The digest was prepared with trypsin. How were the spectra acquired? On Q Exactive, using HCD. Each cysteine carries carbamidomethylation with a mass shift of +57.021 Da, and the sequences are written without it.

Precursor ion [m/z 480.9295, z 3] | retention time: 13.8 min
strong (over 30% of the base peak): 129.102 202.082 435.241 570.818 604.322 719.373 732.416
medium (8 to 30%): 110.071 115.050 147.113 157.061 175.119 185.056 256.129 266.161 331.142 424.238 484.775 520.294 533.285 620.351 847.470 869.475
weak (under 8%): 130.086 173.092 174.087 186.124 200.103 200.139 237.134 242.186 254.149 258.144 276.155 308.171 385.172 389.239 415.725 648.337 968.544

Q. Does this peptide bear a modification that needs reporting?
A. No.

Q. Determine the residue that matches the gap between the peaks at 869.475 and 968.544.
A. The gap amounts to 99.069; the matching residue is valine (V) at residue mass 99.068.

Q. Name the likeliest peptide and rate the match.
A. SNVTAVHKANIMR
Estimated probability: 0.99

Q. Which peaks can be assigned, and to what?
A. y1 +R at 175.119; y4 +NIM at 533.285; y5 +A at 604.322; y6 +K at 732.416; y7 +H at 869.475; y7²⁺ at 435.241; y8 +V at 968.544; y8²⁺ at 484.775; y9²⁺ +A at 520.294; y10²⁺ +T at 570.818; y11²⁺ +V at 620.351; b2 +SN at 202.082; b2-NH3 at 185.056; b4-NH3 at 385.172; a2 at 174.087; int TA at 173.092; int KA at 200.139; int VH at 237.134; int HK at 266.161; int AVH at 308.171; H immonium at 110.071

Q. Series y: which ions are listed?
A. y1, y4, y5, y6, y7, y8, y9, y10 and y11.

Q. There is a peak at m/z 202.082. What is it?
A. m/z 202.082 represents b2, namely the first 2 residues (SN), charge 1+.

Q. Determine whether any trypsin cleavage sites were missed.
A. Missed cleavage count: 1; located after K8.